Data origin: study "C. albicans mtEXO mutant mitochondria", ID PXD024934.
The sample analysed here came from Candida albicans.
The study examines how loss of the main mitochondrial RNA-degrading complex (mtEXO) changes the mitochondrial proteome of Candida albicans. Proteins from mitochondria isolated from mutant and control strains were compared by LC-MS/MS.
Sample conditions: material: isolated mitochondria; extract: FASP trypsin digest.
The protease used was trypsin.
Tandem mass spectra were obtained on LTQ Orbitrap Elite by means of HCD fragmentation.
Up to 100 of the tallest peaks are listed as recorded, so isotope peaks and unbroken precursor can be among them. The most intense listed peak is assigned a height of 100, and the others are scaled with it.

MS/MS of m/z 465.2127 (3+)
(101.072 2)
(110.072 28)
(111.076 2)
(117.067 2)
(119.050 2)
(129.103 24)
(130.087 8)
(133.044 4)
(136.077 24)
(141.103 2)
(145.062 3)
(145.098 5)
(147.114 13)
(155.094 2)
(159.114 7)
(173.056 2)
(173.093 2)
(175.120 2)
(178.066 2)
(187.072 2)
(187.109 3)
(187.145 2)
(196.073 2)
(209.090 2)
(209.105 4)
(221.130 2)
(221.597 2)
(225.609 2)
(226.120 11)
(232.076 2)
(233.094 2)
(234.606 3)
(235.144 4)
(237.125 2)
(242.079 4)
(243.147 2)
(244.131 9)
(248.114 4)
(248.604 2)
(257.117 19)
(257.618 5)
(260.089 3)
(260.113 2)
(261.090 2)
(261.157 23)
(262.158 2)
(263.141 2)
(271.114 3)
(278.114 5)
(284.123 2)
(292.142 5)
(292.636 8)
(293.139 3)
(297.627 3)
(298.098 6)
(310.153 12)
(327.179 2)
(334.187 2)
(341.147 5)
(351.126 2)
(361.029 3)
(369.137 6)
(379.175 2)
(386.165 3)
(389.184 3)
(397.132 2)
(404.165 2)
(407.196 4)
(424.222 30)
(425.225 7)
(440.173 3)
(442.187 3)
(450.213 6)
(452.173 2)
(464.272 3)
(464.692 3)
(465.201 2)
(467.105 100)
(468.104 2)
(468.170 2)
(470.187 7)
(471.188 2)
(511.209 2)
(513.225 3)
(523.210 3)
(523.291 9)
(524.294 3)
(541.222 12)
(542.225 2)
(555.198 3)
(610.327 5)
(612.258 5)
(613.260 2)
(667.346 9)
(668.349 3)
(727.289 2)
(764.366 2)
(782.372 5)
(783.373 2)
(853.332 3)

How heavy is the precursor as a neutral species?
(m/z − 1.00728) × 3 = 1392.616 Da.

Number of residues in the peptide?
Residue count: 13.

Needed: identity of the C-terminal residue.
Lysine, written K.

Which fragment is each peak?
147.114	y1
261.157	y2
424.222	y3
523.291	y4
610.327	y5
667.346	y6
782.372	y7
173.093	b2
310.153	b3
470.187	b4
541.222	b5
271.114	b5 2+
612.258	b6
727.289	b7
129.103	y1-H2O
130.087	y1-NH3
243.147	y2-H2O
244.131	y2-NH3
407.196	y3-NH3
764.366	y7-H2O
292.142	b3-H2O
452.173	b4-H2O
523.210	b5-H2O
297.627	b6-H2O 2+
853.332	b9-H2O
145.098	a2
442.187	a4
513.225	a5
117.067	int(GS-CO)
145.062	int(GS)
159.114	int(SV-CO)
173.056	int(DG)
187.072	int(AD)
187.109	int(SV)
209.105	int(AH)
232.076	int(C(cam)A)
235.144	int(VY-CO)
242.079	int(DGS-H2O)
260.089	int(DGS)
263.141	int(VY)
278.114	int(YN)
298.098	int(HC(cam))
369.137	int(AHC(cam))
440.173	int(AHC(cam)A)
110.072	H immonium
133.044	C(cam) immonium
136.077	Y immonium
111.076	H immonium 13C
262.158	y2 13C
425.225	y3 13C
471.188	b4 13C
524.294	y4 13C
542.225	b5 13C
613.260	b6 13C
668.349	y6 13C
783.373	y7 13C

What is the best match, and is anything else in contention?
TAHC(cam)AADGSVYNK (0.99)

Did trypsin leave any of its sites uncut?
None were missed.

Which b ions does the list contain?
b2, b3, b4, b5, b6 and b7.

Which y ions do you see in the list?
y1, y2, y3, y4, y5, y6 and y7.

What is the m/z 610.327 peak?
The peak at m/z 610.327 belongs to y5, i.e. the last 5 residues (SVYNK), charge 1+.